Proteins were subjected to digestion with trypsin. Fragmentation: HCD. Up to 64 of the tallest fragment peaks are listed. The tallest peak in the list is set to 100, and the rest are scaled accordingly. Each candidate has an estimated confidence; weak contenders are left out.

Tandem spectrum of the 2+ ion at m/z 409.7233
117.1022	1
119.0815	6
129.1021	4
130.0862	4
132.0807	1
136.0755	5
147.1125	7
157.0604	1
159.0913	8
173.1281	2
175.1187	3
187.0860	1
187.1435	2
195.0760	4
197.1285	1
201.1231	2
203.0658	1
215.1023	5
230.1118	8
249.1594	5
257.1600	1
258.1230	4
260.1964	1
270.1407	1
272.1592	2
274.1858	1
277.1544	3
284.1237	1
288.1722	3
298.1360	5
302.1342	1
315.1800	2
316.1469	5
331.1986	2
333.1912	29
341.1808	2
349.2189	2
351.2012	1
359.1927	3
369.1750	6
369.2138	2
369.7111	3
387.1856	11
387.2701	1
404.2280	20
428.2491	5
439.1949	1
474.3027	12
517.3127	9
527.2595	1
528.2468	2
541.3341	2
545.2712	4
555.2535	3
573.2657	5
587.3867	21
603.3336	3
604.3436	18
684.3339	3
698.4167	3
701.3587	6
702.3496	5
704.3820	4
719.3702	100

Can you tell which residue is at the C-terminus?
That is lysine (K).

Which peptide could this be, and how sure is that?
VDSIAWK (prob. 99%)

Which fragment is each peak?
129.10	y1-18
130.09	y1-17
147.11	y1
159.09	immonium W
173.13	int(SI-28)
201.12	int(SI)
203.07	int(DS)
215.10	b2
258.12	int(AW)
272.16	int(SIA)
284.12	b3-18
302.13	b3
315.18	y2-18
316.15	int(DSI)
333.19	y2
387.19	int(DSIA)
404.23	y3
517.31	y4
604.34	y5
701.36	y6-18
702.35	y6-17
719.37	y6

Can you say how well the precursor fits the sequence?
The calculated m/z comes out at 409.7240, for an error of -1.7 ppm.